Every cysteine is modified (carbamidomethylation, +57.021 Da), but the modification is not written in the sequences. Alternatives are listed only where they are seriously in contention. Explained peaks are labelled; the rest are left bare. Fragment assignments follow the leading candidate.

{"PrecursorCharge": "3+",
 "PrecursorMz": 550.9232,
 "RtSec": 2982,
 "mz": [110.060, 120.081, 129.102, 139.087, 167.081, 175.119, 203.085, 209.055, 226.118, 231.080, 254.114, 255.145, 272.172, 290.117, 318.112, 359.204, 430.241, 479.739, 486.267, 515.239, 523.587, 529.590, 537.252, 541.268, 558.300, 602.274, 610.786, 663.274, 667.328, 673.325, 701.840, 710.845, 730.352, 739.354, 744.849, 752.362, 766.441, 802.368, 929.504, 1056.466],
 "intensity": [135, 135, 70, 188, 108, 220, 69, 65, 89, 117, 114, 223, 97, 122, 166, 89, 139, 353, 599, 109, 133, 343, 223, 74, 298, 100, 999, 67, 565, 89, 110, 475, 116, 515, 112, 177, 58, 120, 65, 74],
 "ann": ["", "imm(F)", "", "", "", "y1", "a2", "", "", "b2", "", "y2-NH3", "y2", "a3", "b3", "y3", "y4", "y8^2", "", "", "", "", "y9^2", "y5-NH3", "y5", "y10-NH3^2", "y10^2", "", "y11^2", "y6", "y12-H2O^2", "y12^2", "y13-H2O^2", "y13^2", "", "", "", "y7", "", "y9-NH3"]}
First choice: [Acetyl]-MGSIFDREDQASPR
Match confidence: 99%
Mods: acetylation on the N-terminus
Formula: C68H107N21O25S
Theoretical neutral mass: 1649.7468 Da
Error: +0.6 ppm
Intensity explained: 69%
Residues whose order the peaks leave open: none

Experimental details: Species: Homo sapiens. Sample conditions: clinical group: histologically normal; time: adult; material: urinary bladder; extract: SDS-PAGE gel protein fractionation; method: gel fractionation, LTQ Orbitrap Elite; fraction: 13. The protease here was trypsin. The fragments were produced by HCD.